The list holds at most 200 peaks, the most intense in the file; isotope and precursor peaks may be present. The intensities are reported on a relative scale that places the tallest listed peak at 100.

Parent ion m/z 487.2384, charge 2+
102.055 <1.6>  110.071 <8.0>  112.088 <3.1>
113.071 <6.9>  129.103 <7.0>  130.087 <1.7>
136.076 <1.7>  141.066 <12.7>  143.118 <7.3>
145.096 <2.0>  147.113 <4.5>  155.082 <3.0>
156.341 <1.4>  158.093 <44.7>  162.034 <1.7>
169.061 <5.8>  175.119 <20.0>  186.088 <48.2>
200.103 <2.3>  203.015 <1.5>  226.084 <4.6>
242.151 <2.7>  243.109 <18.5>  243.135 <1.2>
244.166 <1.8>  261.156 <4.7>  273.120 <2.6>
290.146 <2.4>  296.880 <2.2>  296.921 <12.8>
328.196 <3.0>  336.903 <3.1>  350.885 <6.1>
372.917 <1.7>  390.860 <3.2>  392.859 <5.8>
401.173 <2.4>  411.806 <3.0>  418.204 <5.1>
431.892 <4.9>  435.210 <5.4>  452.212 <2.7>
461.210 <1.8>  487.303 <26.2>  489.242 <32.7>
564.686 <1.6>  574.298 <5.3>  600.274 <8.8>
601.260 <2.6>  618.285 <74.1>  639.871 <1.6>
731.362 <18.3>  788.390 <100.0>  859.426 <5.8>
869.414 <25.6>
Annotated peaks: 175.12: y1, 290.15: y2, 418.20: y3, 489.24: y4, 618.29: y5, 731.36: y6, 788.39: y7, 859.43: y8, 186.09: b2, 243.11: b3, 273.12: y2-NH3, 600.27: y5-H2O, 601.26: y5-NH3, 169.06: b2-NH3, 226.08: b3-NH3, 158.09: a2, 200.10: int. AQ, 242.15: int. AGI, 243.14: int. IE, 102.06: imm(E), 112.09: imm(R-NH3)
Likeliest peptide: NAGIEAQDR
Confidence in the match: secure
PTMs: none | Calculated mass: 972.4625 Da | Error: -0.2 ppm | Explained intensity: 69% | Bonds covered: 8 of 8 | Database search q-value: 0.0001 | Protein: Isoform 2 of Synaptopodin (SYNPO, Q8N3V7-2) | Taxon: Homo sapiens | Stretches of unproven order: none

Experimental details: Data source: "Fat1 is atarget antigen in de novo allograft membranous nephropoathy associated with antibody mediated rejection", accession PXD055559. The analysed material came from Homo sapiens. Recorded for this sample: material: kidney allograft glomeruli (laser-microdissected, FFPE). Protease: trypsin. Mass spectrometer: Q Exactive.